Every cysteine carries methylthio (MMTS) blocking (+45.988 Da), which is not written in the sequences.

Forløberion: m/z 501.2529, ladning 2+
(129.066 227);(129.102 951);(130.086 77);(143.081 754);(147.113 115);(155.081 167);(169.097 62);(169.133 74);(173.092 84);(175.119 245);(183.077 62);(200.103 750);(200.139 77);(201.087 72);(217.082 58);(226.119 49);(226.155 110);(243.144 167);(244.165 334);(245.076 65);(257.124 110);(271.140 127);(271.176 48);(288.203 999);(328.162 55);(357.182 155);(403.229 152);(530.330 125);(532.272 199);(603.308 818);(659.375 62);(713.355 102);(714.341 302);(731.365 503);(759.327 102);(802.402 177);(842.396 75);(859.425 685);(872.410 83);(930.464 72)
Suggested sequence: AAGAQAEDLR 99%
PTMs: none | Elemental formula: C40H68N14O16 | Calculated mass: 1000.4938 Da | Error: -2.5 ppm | Intensity explained: 75% | Bonds covered: 9 of 9 | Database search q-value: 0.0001 | Neutral mass: 1000.491 Da | Order not shown by the fragments: none
Fragment annotation: 288.203 = y(2), 603.308 = y(5), 143.081 = b(2), 200.103 = b(3), 859.425 = y(8), 731.365 = y(6), 714.341 = y(6)-NH3, 175.119 = y(1), 129.066 = internal AG, 532.272 = y(4), 802.402 = y(7), 243.144 = a(4), 357.182 = y(6)-H2O²⁺, 403.229 = y(3), 271.140 = b(4), 257.124 = internal GAQ, 713.355 = y(6)-H2O, 173.092 = internal AE-CO, 842.396 = y(8)-NH3, 201.087 = internal AE, 930.464 = y(9), 245.076 = internal ED, 183.077 = internal AE-H2O, 217.082 = internal ED-CO, 328.162 = internal AGAQ, 271.176 = y(2)-NH3

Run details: Source species: Marchantia polymorpha. Cleavage enzyme: trypsin. Measured on Orbitrap Exploris 480 (HCD).